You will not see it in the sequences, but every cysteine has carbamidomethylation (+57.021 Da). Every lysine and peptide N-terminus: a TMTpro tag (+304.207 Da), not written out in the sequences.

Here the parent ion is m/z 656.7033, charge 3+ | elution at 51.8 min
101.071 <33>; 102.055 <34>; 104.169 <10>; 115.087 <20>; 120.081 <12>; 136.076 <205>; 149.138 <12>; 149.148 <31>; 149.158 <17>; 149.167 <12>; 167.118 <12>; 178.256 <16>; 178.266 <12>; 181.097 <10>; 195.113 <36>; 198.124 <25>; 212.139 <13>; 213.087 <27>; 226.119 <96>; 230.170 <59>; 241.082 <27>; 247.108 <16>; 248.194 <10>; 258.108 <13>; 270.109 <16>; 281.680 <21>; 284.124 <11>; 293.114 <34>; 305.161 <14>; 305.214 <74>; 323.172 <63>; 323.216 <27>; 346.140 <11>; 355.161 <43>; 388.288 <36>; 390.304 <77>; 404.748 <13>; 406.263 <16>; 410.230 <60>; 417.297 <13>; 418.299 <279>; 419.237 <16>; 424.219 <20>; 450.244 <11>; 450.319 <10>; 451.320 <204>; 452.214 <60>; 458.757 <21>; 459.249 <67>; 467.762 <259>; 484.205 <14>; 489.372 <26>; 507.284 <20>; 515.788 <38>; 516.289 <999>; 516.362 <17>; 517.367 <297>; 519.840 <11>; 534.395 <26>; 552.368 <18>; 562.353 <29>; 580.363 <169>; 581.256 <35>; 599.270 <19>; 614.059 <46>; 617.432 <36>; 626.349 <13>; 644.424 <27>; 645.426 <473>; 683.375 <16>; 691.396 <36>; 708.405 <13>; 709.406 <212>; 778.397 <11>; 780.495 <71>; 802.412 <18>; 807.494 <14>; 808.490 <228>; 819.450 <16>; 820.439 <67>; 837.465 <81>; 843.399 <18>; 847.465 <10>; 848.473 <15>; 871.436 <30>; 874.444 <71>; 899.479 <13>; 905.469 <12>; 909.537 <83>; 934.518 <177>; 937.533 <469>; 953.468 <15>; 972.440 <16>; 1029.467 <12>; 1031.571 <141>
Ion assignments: {"y1": 451.32, "y2": 580.36, "y3": 709.41, "y4": 837.47, "y4²⁺": 419.24, "y5": 934.52, "y5²⁺": 467.76, "y6": 1031.57, "y6²⁺": 516.29, "b1": 418.30, "b2": 517.37, "b3": 645.43, "b4": 808.49, "b5": 937.53, "y2-H2O": 562.35, "y2-H2O²⁺": 281.68, "y3-H2O": 691.40, "y4-H2O": 819.45, "y4-NH3": 820.44, "y4-H2O²⁺": 410.23, "y5-H2O²⁺": 458.76, "y5-NH3²⁺": 459.25, "y6-H2O²⁺": 507.28, "a1": 390.30, "a2": 489.37, "a3": 617.43, "a4": 780.50, "a5": 909.54, "int PP-CO": 167.12, "int PP": 195.11, "int PQ-CO": 198.12, "int PQ": 226.12, "int QE": 258.11, "int YE": 293.11, "int PPQ": 323.17, "int PQE": 355.16, "int EPPQ": 452.21, "int PQEE": 484.21, "int PPQEE": 581.26, "imm(Q)": 101.07, "imm(E)": 102.06, "imm(Y)": 136.08, "intact tag": 305.21}
Best hit: LVQYEPPQEEK - 99%
PTMs: only the fixed ones
Error: +1.0 ppm
Share of listed intensity explained: 84%
Protein match: c-Myc-binding protein (Mycbp, Q9EQS3)
Position in protein: 90-100
Species: Mus musculus
Measured neutral mass: 1967.088 Da
Order not shown by the fragments: none

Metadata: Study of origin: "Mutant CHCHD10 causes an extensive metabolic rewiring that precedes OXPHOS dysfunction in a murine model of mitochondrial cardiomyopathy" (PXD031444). The sample was prepared from Mus musculus. Conditions of this sample: material: heart. Peptides were produced with trypsin as the protease. Which instrument and fragmentation? Orbitrap Fusion Lumos and HCD.